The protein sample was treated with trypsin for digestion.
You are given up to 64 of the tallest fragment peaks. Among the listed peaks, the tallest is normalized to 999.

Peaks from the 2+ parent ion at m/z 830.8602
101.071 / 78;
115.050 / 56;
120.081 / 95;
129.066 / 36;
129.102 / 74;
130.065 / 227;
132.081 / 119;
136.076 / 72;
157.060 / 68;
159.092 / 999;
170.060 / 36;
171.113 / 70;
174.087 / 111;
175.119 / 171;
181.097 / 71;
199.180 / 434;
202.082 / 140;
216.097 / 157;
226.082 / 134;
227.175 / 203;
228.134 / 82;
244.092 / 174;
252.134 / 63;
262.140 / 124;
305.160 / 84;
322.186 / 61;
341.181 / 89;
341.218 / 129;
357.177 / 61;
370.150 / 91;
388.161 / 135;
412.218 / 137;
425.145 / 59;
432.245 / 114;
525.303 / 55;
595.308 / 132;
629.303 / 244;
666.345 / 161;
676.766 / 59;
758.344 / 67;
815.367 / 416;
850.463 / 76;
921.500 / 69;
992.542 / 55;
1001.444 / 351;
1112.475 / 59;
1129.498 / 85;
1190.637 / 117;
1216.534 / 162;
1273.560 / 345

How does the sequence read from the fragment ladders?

Charge 2+ and m/z 830.8602 put the neutral mass of the precursor at 1659.706 Da.

y series | from C-terminus | start H2O + H+ (19.018):
y1 175.119: +156.101 = R
y2 322.186: +147.067 = F
y 629.303: +307.117 = maybe C(+57.02) + F; order not shown
y 758.344: +129.041 = E
y 815.367: +57.023 = G
y 1001.444: +186.077 = W
y 1129.498: +128.054 = Q
y 1216.534: +87.036 = S
y 1273.560: +57.026 = G
Going from the last y ion to the whole peptide (MH+): 387.15 = an open gap

b series, read from the N-terminus, beginning at a proton (1.007):
b2 202.082: +201.075 = maybe N + S; order not shown
b3 388.161: +186.079 = W

From these steps alone: {201.075}WGSQWGE{307.117}FR.

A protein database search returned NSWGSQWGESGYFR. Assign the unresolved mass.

- NS: calculated 201.075, observed 201.075
- SGY: calculated 307.117, observed 307.117
Its calculated mass is 1659.707 Da, and the precursor gives 1659.706.

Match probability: 99%
What each peak is: Imm-Q (101.07) | Imm-F (120.08) | Imm-Y (136.08) | Imm-W (159.09) | a2 (174.09) | y1 (175.12) | b2 (202.08) | internal SQ (216.10) | y2-NH3 (305.16) | y2 (322.19) | b3-H2O (370.15) | b3 (388.16) | y5 (629.30) | y6 (758.34) | y7 (815.37) | y8 (1001.44) | y9-NH3 (1112.48) | y9 (1129.50) | y10 (1216.53) | y11 (1273.56)